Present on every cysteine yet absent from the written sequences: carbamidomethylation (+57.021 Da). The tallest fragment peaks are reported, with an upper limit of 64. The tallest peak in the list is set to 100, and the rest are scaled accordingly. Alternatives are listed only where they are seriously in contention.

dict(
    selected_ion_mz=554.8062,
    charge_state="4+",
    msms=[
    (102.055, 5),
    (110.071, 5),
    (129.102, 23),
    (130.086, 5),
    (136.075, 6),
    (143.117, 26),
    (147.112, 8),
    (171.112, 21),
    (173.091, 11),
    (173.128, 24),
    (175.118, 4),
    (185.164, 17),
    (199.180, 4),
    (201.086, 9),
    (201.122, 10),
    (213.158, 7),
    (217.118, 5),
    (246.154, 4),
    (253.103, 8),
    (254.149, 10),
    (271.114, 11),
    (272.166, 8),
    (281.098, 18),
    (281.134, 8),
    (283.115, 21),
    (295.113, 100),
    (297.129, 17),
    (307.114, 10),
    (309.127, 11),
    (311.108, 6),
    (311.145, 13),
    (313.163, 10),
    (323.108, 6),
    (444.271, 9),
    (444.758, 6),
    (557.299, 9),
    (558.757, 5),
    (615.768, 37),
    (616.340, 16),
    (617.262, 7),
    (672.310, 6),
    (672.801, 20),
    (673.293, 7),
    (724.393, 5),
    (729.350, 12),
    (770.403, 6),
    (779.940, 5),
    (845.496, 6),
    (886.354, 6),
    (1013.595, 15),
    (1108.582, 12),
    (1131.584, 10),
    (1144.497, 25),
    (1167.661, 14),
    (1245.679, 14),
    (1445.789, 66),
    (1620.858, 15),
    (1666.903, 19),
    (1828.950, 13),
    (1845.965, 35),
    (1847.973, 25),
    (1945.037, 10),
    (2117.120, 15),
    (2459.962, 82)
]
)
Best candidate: VATVPQHATSGPGPADVSKVVAK
How sure: fairly confident, 90%
Modifications: none
Chemical formula: C97H162N28O31
Calculated mass: 2215.1961 Da
Precursor mass error: -0.2 ppm
Explained intensity: 23%
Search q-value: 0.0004
Protein: Filamin-A (Flna, Q8BTM8)
Measured neutral mass: 2215.196 Da
Ion assignments: 1845.965 (y(19)), 143.117 (a(2)), 129.102 (y(1)-H2O), 171.112 (b(2)), 1013.595 (y(10)), 1620.858 (y(17)), 2117.120 (y(22)), 1167.661 (y(12)), 1828.950 (y(19)-NH3), 1945.037 (y(20)), 254.149 (b(3)-H2O), 201.122 (y(2)-NH3), 147.112 (y(1)), 845.496 (y(8)), 130.086 (y(1)-NH3), 110.071 (imm(H))

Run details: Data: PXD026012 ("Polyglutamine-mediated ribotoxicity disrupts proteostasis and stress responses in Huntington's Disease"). Species in the dataset: Homo sapiens and Mus musculus. Conditions of this sample: method: HCD, Orbitrap MS/MS peak list (MaxQuant). Digested with trypsin. The peak lists were processed by MaxQuant, which moves fragments of known charge to their 1+ m/z.